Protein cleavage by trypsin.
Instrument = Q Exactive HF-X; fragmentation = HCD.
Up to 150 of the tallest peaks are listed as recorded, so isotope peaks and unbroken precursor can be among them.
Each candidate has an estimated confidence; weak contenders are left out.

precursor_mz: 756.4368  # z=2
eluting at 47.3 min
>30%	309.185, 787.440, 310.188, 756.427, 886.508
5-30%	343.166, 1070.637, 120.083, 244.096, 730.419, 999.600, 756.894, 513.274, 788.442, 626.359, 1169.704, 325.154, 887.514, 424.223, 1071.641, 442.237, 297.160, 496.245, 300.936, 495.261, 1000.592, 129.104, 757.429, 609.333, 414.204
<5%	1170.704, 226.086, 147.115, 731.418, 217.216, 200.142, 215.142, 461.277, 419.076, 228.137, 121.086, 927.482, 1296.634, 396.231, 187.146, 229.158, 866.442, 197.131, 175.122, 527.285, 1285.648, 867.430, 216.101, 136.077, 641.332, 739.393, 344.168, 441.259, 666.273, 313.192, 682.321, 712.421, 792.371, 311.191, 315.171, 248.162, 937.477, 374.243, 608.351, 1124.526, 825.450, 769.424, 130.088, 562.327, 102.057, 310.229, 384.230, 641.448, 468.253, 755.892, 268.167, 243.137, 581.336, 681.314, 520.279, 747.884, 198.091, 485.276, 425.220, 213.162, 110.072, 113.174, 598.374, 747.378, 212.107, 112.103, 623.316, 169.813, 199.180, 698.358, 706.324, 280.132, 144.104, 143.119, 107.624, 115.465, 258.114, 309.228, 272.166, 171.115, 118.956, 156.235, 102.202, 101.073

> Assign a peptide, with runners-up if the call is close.
ENVVAIVGPATSGAVK
Confidence: 99%

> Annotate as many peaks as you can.
787.440 y9, 886.508 y10, 343.166 b3, 1070.637 y12, 244.096 b2, 730.419 y8, 999.600 y11, 513.274 b5, 788.442 y9 M+1, 626.359 b6, 1169.704 y13, 325.154 b3-18, 887.514 y10 M+1, 424.223 b4-18, 1071.641 y12 M+1, 442.237 b4, 496.245 b5-17, 495.261 b5-18, 129.104 y1-18, 609.333 b6-17, 414.204 internal-PATSG, 1170.704 y13 M+1, 226.086 b2-18, 147.115 y1, 731.418 y8 M+1, 461.277 y5, 228.137 internal-GAV, 229.158 y2-17, 216.101 a2, 344.168 b3 M+1, 313.192 internal-NVV, 315.171 a3, 374.243 y4, 608.351 b6-18, 769.424 y9-18, 130.088 y1-17, 562.327 y6, 102.057 a1, 384.230 internal-NVVA, 485.276 a5, 213.162 internal-IV, 143.119 internal-VA-28, 171.115 internal-VA